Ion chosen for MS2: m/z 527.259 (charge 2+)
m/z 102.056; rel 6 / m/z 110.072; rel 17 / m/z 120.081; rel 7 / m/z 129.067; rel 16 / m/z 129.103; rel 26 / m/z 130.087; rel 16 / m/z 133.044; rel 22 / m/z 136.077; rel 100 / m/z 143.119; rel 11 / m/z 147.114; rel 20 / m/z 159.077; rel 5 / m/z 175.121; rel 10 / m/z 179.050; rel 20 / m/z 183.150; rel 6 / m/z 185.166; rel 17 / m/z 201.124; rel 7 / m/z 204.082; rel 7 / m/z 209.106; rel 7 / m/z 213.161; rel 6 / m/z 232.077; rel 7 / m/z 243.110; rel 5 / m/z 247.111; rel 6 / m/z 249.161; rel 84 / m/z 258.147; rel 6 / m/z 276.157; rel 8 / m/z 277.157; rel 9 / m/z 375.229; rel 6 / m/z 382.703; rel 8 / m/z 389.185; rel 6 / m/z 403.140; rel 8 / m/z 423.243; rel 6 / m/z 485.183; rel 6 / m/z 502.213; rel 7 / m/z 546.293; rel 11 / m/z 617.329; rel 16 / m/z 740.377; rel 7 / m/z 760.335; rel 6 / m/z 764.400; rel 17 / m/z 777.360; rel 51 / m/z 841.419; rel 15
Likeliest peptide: YIC[+57.0215]AGNVEK (99%)
Mods: carbamidomethylation on C3 | Molecular formula: C45H72N12O15S | Intensity explained: 70% | Source protein: Protein transport protein Sec31A (SEC31A, O94979) | Residues: 692-700 | Species: Homo sapiens | Neutral mass: 1052.503 Da | Residues the ladder does not order: Y1-I2, G5-N6
Ions assigned: 102.056 = imm E, 129.067 = internal-AG, 129.103 = y1-H2O+, 130.087 = y1-NH3+, 133.044 = imm C(cam), 136.077 = imm Y, 147.114 = y1+, 204.082 = internal-C[+57.0215]A-CO, 232.077 = internal-C[+57.0215]A, 243.110 = internal-AGN, 249.161 = a2+, 258.147 = y2-H2O+, 276.157 = y2+, 277.157 = b2+, 375.229 = y3+, 389.185 = y7++, 403.140 = internal-C[+57.0215]AGN, 546.293 = y5+, 617.329 = y6+, 760.335 = y7-NH3+, 777.360 = y7+

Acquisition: The sample under study is from Homo sapiens. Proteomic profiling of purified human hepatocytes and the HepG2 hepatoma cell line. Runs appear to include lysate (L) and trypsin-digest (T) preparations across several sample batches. Sample details: method: Q Exactive, LC-MS/MS. The fragmentation method was HCD.